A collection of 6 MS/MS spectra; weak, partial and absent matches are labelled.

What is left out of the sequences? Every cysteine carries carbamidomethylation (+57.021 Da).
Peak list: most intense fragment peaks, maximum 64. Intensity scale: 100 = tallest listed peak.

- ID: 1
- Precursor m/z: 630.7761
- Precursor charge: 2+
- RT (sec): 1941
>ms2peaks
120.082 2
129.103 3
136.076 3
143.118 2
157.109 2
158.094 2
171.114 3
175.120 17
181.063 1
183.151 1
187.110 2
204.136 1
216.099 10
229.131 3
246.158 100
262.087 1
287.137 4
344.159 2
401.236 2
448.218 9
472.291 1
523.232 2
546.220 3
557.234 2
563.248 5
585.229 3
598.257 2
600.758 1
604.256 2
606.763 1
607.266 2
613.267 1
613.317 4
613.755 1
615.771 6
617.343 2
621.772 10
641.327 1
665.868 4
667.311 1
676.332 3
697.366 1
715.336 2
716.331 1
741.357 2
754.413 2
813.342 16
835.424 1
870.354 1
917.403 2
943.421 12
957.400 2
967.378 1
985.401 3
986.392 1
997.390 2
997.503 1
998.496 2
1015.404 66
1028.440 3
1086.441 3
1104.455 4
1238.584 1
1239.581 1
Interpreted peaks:
120.082: immonium F
157.109: y1-H2O
158.094: y1-NH3
175.120: y1
216.099: b2
229.131: y2-NH3
246.158: y2
287.137: b3
344.159: y3-NH3
448.218: y4
523.232: y9++
546.220: b5-NH3
563.248: b5
585.229: y5
621.772: p-H2O++
676.332: b6
813.342: b7
957.400: y8-NH3
997.390: b9-H2O
1015.404: b9
1028.440: y9-NH3
1086.441: b10
Best hit: SQAFELDSDAR with a sodium ion in place of a proton (+21.982 Da) (unlocalised) (0.90)

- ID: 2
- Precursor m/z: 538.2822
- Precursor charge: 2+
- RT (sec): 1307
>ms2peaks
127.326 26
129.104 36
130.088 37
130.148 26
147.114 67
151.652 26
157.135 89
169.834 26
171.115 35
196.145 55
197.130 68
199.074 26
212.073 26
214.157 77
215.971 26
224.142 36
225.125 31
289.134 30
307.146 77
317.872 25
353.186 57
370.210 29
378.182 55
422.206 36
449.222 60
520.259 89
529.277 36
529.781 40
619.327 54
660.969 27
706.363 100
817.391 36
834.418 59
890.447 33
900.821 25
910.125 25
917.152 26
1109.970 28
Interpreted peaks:
129.104: y1-H2O
130.088: y1-NH3
147.114: y1
171.115: internal VA
214.157: a2
224.142: b2-H2O
225.125: b2-NH3
289.134: y2-H2O
307.146: y2
353.186: b3-NH3
370.210: b3
378.182: y3
449.222: y4
520.259: y5
529.277: p-H2O++
529.781: p-H2O++ 13C
619.327: y6
706.363: y7
817.391: y8-NH3
834.418: y8
Best hit: QLQSVAAACK (0.99)

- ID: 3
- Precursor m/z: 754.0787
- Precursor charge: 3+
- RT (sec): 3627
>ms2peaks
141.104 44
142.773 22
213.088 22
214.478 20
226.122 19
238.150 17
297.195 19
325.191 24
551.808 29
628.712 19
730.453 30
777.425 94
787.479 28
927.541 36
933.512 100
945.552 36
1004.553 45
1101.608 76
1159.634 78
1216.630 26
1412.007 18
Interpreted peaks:
213.088: internal DP
226.122: internal PAG
325.191: internal PAGV
730.453: b6
777.425: y7
787.479: b7
927.541: b9-H2O
933.512: y9
945.552: b9
1004.553: y10
1101.608: y11
1159.634: b11
1216.630: y12
Best hit: KLN[Deamidated]LFIGASVDPAGVTMIDAVK (0.85)

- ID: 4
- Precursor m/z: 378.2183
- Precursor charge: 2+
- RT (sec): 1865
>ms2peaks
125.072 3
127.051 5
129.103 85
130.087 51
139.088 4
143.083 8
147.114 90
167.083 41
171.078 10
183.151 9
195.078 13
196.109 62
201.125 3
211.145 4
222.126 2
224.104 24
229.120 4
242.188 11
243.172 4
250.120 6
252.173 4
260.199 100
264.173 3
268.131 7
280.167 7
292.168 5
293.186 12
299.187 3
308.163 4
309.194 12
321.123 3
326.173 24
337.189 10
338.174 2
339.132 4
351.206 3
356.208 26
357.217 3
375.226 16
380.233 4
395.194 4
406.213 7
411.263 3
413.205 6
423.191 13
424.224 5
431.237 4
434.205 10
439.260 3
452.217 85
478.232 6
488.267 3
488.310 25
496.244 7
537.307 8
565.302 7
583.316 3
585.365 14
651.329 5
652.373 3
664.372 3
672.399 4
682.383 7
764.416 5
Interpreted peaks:
129.103: y1-H2O
130.087: y1-NH3
143.083: a2
147.114: y1
171.078: b2
242.188: y2-H2O
243.172: y2-NH3
250.120: b3-H2O
260.199: y2
268.131: b3
293.186: y5++
326.173: internal PLD
357.217: y3-H2O
375.226: y3
413.205: internal SPLD
439.260: internal PLDL
478.232: b5-H2O
488.310: y4
496.244: b5
585.365: y5
672.399: y6
Best hit: T[Dehydrated]SPLDLK (0.85)

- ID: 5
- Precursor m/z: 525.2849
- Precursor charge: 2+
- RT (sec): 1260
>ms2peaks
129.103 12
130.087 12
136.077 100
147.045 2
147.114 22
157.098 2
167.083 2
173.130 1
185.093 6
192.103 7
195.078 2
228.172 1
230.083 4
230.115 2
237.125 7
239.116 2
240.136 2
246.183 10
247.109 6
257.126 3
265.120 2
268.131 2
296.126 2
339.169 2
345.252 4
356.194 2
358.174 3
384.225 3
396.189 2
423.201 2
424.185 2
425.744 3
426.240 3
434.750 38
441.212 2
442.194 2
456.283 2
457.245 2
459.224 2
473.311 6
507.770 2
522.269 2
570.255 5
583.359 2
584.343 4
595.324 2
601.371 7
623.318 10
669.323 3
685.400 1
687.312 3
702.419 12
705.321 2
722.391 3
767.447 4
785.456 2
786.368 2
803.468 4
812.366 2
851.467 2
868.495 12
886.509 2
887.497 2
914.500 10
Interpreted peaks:
129.103: y1-H2O
130.087: y1-NH3
136.077: immonium Y
147.114: y1
157.098: internal T[Dehydrated]T-CO
167.083: internal T[Dehydrated]T-H2O
185.093: internal T[Dehydrated]T
228.172: y2-H2O
230.115: internal TQ
246.183: y2
247.109: b2
257.126: internal QQ
345.252: y3
356.194: internal QQV
358.174: internal TQQ
434.750: y8-H2O++
456.283: y4-NH3
457.245: internal TQQV
459.224: internal TTQQ
473.311: y4
584.343: y5-NH3
601.371: y5
687.312: b6-H2O
702.419: y6
705.321: b6
785.456: y7-H2O
803.468: y7
868.495: y8-H2O
886.509: y8
Best hit: YT[Dehydrated]TTQQVVK (0.45); alternatively YTT[Dehydrated]TQQVVK (0.40)
Positional isomers that this scan does not fully resolve.

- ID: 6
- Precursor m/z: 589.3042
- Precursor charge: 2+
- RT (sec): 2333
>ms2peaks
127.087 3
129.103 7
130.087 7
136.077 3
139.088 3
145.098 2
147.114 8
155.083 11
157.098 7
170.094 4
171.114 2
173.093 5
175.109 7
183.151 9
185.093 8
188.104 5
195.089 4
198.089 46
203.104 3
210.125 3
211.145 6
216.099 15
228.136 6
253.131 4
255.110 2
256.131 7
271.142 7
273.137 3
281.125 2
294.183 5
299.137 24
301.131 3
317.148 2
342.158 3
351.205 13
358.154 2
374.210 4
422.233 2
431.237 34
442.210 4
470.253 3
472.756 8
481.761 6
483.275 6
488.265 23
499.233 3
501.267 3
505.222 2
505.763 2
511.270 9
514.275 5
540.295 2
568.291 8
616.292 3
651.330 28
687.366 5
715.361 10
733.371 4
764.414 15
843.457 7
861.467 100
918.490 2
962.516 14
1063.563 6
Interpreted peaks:
129.103: y1-H2O
130.087: y1-NH3
136.077: immonium Y
147.114: y1
175.109: internal TT-CO
183.151: internal PL-CO
185.093: internal TT-H2O
188.104: a2
195.089: internal HG
198.089: b2-H2O
203.104: internal TT
211.145: internal PL
216.099: b2
273.137: internal YH-CO
294.183: y2
299.137: b3-H2O
301.131: internal YH
317.148: b3
342.158: internal HGF
351.205: y3
358.154: internal YHG
374.210: internal PLY
431.237: y7++
470.253: y4-H2O
472.756: y8-H2O++
481.761: y8++
488.265: y4
505.222: internal YHGF
511.270: internal PLYH
568.291: internal PLYHG
651.330: y5
715.361: internal PLYHGF
764.414: y6
861.467: y7
962.516: y8
1063.563: y9
Best hit: [Carbamyl]-ATTPLYHGFK (0.90)

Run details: Cleavage enzyme: trypsin. Spectra were acquired by HCD fragmentation; the instrument was Orbitrap Exploris 480.